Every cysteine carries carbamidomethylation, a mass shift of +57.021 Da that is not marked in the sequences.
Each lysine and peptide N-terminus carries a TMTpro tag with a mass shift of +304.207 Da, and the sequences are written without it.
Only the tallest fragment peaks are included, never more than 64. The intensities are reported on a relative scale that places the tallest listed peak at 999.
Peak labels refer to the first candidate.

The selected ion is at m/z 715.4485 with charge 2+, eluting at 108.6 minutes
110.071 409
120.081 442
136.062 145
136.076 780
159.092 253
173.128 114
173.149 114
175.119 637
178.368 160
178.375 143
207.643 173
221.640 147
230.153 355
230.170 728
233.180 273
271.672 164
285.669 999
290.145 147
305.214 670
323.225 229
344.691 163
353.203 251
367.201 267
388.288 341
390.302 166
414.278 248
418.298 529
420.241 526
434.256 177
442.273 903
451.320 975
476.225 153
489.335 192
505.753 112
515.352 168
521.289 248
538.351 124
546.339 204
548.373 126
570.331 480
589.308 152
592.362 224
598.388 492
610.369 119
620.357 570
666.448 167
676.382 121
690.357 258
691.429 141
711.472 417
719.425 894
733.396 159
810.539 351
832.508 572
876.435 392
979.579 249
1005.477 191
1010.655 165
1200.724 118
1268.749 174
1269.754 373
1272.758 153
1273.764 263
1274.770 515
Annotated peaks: 451.320 = y(1) +K; 598.388 = y(2) +F; 711.472 = y(3) +L; 810.539 = y(4) +V; 1010.655 = y(6) +TV; 420.241 = b(1) +D; 521.289 = b(2) +T; 620.357 = b(3) +V; 719.425 = b(4) +V; 832.508 = b(5) +L; 979.579 = b(6) +F; 592.362 = a(3); 691.429 = a(4); 120.081 = imm. F; 305.214 = cleaved tag
Shortlist: {"DTVVLFK": "near certain"}
Mods: only the fixed ones
Chemical formula: C55[13C]14H114N10[15N]4O17
Precursor error: -0.9 ppm
Intensity explained: 34%
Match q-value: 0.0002
Protein match: Protein disulfide-isomerase A2 (Pdia2, D3Z6P0)
Residues: 222-228
Precursor neutral mass: 1428.882 Da

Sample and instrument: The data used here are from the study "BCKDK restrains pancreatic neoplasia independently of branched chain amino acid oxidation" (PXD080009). Species: Mus musculus. The digesting enzyme was trypsin. The mass spectrometer used was Orbitrap Fusion Lumos, with HCD as the fragmentation method.